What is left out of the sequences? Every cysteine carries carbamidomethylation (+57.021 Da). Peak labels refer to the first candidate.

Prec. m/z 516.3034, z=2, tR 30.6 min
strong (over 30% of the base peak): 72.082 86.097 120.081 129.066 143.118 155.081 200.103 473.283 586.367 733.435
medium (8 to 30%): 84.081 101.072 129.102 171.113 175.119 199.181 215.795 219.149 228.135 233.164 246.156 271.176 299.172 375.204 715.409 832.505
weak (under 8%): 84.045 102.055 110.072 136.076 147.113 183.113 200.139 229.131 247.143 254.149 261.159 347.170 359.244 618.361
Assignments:
72.082: imm. V
86.097: imm. L/I
101.072: a(2)
120.081: imm. F
129.066: b(2)
143.118: internal AV-CO
171.113: internal AV
175.119: y(1)
200.103: b(3)
200.139: internal IN-CO
219.149: internal VF-CO
228.135: internal IN
229.131: y(2)-NH3
233.164: internal FI-CO
246.156: y(2)
247.143: internal VF
261.159: internal FI
271.176: a(4)
299.172: b(4)
359.244: y(3)
375.204: internal FIN
473.283: y(4)
586.367: y(5)
733.435: y(6)
832.505: y(7)
Rank 1: AGAVFINIAR (0.99)
Modified residues: none; Formula: C47H78N14O12; Monoisotopic mass: 1030.5924 Da; Mass error: -0.1 ppm; Intensity explained: 82%; Protein: Glyoxylate reductase/hydroxypyruvate reductase (EmuJ_000332000, A0A068XTE4); Location: 241-250; Organism: Echinococcus multilocularis

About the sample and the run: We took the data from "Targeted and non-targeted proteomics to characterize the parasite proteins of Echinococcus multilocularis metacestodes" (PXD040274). The biological material was derived from Echinococcus multilocularis. Vesicle tissue lysed in 8 M urea, reduced, alkylated, short SDS-PAGE, lane cut into five slices, in-gel trypsin digestion; nanoLC C18 40-min gradient on Q Exactive, data-dependent top-10 label-free acquisition. Enzymatic digestion was performed using trypsin. Fragmentation | HCD.